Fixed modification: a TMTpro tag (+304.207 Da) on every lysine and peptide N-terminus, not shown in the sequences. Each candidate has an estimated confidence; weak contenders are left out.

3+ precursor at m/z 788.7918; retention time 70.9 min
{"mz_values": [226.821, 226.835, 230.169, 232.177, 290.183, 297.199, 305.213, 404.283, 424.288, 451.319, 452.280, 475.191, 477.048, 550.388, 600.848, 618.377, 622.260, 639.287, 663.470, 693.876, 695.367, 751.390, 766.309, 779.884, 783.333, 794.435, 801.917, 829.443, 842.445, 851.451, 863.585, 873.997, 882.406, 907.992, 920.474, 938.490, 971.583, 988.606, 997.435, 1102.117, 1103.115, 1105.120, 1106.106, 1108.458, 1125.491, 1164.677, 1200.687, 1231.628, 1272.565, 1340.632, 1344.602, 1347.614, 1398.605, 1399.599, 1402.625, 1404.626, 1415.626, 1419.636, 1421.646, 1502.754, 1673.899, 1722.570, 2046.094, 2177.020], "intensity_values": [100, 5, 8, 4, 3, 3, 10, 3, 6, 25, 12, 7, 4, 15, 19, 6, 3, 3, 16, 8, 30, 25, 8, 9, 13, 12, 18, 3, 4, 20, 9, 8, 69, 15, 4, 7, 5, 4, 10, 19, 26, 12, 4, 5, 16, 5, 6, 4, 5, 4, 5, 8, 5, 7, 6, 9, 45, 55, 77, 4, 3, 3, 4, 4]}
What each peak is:
- y1, 451.32
- y2, 550.39
- y3, 663.47
- y5, 863.59
- y8, 1164.68
- y13^2+, 874.00
- b1, 404.28
- b3, 618.38
- b6, 988.61
- b8, 1200.69
- b8^2+, 600.85
- b10^2+, 693.88
- b11^2+, 751.39
- b12^2+, 801.92
- b13^2+, 851.45
- b14^2+, 907.99
- b6-NH3, 971.58
- b13-H2O^2+, 842.45
- intact tag, 305.21
Top hit: VVDRLTPDADDTVLVK (confidence 99%)
Mods: only the fixed ones | Theoretical neutral mass: 2363.3557 Da | Backbone bonds with an ion: 10 of 15 | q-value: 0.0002 | Observed mass: 2363.354 Da | Order not fixed by the main ion series: V2-D3, R4-T6, P7-D8, A9-D10

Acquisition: Protein digestion was performed with trypsin. MS instrument: Orbitrap Fusion Lumos.